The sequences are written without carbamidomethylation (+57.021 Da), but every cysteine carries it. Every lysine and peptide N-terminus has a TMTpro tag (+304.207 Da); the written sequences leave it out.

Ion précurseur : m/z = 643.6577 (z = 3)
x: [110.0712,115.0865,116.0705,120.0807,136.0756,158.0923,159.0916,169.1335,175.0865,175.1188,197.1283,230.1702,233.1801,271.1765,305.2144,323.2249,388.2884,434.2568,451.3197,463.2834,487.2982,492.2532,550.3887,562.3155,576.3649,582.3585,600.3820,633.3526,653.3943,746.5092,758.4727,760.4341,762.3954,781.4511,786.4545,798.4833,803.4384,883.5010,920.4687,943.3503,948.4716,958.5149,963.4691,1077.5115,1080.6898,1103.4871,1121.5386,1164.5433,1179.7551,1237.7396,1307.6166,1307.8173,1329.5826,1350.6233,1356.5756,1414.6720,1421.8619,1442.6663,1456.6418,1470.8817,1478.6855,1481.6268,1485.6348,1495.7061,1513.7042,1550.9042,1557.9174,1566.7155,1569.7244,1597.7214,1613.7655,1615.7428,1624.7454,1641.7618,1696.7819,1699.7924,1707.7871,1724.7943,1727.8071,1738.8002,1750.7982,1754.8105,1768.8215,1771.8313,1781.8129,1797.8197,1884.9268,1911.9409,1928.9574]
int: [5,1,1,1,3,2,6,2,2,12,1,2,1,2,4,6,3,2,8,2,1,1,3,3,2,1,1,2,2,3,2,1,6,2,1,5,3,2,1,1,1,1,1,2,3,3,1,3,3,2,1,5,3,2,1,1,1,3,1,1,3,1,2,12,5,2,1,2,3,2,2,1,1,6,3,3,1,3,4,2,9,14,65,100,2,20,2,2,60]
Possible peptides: no peptide assigned
Precursor neutral mass: 1927.951 Da

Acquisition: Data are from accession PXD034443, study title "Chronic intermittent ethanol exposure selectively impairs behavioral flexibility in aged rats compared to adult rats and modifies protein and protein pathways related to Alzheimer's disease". In terms of species, the sample is from Rattus norvegicus. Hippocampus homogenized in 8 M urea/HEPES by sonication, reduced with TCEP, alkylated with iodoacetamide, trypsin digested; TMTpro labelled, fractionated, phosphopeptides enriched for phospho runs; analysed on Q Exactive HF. Experimental condition: material: hippocampus; time: aged (70 weeks old at start); tmt mix: ethanol gavage and water gavage rats; fraction: 23. Enzymatic digestion was performed using trypsin. Instrument for these spectra: Q Exactive HF.